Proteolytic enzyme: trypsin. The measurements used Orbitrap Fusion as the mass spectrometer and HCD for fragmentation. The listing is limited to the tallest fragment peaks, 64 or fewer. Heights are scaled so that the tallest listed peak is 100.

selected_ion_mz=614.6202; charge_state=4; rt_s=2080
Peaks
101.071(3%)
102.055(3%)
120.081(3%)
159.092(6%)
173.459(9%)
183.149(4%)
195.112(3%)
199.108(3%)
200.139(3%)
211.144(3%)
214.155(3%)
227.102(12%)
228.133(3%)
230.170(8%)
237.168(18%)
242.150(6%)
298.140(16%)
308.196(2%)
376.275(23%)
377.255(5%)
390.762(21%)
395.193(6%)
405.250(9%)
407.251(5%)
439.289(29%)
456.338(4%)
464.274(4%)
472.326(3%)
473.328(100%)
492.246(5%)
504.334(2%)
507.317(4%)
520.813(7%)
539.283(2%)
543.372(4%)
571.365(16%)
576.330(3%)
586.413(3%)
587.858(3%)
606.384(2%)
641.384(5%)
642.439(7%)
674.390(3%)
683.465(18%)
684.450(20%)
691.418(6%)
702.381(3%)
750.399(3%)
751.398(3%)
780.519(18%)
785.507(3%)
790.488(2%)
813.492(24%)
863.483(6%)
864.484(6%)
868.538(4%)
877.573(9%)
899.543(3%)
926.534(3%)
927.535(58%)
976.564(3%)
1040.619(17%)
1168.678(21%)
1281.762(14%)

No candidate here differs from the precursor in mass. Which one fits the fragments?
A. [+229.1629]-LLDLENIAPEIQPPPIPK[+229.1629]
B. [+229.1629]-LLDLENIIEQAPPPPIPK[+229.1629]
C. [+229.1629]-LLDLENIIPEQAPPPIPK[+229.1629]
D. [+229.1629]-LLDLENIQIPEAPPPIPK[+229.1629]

Choose D, [+229.1629]-LLDLENIQIPEAPPPIPK[+229.1629].

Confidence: 99%
Annotation: y1 376.275; y2 473.328; y2^2+ 237.168; y3 586.413; y4 683.465; y5 780.519; y5^2+ 390.762; y6 877.573; y6^2+ 439.289; y9^2+ 587.858; b2 456.338; b3 571.365; b4 684.450; b5 813.492; b6 927.535; b7 1040.619; b8 1168.678; b9 1281.762; a3 543.372; a6 899.543; internal IP-28 183.149; internal PP 195.112; internal PE-28 199.108; internal NI-28 200.139; internal IP 211.144; internal IQ-28 214.155; internal PE 227.102; internal NI 228.133; internal IQ 242.150; internal PEA 298.140; internal PPI 308.196; internal PEAP 395.193; internal PPPI 405.250; internal PEAPP 492.246; Q immonium 101.071; E immonium 102.055; tag ion 230.170